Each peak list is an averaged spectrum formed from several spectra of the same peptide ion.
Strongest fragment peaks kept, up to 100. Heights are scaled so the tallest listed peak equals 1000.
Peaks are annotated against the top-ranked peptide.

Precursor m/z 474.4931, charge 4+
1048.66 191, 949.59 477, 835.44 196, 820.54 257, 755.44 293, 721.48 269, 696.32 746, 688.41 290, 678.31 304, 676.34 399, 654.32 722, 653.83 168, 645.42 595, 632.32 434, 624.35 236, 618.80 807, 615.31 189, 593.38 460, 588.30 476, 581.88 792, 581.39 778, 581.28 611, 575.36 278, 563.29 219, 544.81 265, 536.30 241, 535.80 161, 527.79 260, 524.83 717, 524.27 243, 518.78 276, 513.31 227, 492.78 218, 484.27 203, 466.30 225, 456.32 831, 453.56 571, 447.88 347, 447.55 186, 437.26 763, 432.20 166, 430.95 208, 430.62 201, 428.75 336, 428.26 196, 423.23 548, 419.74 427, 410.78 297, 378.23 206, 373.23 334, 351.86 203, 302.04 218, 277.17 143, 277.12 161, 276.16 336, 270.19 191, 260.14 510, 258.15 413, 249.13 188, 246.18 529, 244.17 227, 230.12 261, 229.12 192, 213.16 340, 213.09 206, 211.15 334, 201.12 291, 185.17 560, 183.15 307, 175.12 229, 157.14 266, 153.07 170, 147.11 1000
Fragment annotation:
y1	147.11
y2-H2O	258.15
b2	270.19
y2	276.16
y2 M+1	277.17
b6²⁺	378.23
b7-H2O²⁺	419.74
y3	423.23
b7²⁺	428.75
b8-NH3²⁺	484.27
b8²⁺	492.78
b4	513.31
y4	524.27
b9-NH3²⁺	527.79
b9²⁺	536.30
y5-H2O	563.29
y5	581.28
p³⁺	632.32
y6-H2O	678.31
y6	696.32
b6	755.44
Shortlist:
1. RLKDLETQSQDGTFEK (firm)
Modified residues: none
Molecular formula: C80H131N23O30
Calculated monoisotopic mass: 1893.9432 Da
Residues the ladder does not order: R1-L2, K3-D4, L5-E6

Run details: In terms of species, the sample is from Escherichia coli. Precursor fragmentation: HCD.